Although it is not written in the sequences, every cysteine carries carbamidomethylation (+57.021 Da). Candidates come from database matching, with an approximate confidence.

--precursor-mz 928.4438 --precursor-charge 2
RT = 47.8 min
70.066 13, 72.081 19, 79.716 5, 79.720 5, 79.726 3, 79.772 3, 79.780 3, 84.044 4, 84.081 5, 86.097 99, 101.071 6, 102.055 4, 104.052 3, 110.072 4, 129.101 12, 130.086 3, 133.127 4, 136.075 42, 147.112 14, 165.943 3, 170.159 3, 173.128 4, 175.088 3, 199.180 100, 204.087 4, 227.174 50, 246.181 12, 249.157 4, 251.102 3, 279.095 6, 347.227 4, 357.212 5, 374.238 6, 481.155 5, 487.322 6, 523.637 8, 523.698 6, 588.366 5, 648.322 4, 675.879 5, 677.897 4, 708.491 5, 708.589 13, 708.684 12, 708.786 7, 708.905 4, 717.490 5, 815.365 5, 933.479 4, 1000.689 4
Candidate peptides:
#1 IIYDSDSESEETLQVK	probable
Modified residues: none
Formula: C79H126N18O33
Monoisotopic mass: 1854.8735 Da
Precursor error: -0.2 ppm
Intensity explained: 74%
Bonds covered: 7 of 15
Source protein: Replication factor C subunit 1 (RFC1, P35251)
What each peak is:
  199.18 a2+
  86.10 imm(L/I)
  227.17 b2+
  136.08 imm(Y)
  72.08 imm(V)
  147.11 y1+
  129.10 y1-H2O+
  246.18 y2+
  279.10 int YD
  374.24 y3+
  487.32 y4+
  101.07 imm(Q)
  588.37 y5+
  84.08 imm(K-NH3)
  481.16 int YDSD
  357.21 y3-NH3+
  815.37 y14++
  102.06 imm(E)
  84.04 imm(E-H2O)
  933.48 y8+
  251.10 int YD-CO
  130.09 y1-NH3+

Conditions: Source organism: Homo sapiens. Experimental condition: strain: U2OS; material: cells; method: SILAC labelling, Q Exactive. Protease used: trypsin. Note that fragmentation was by HCD.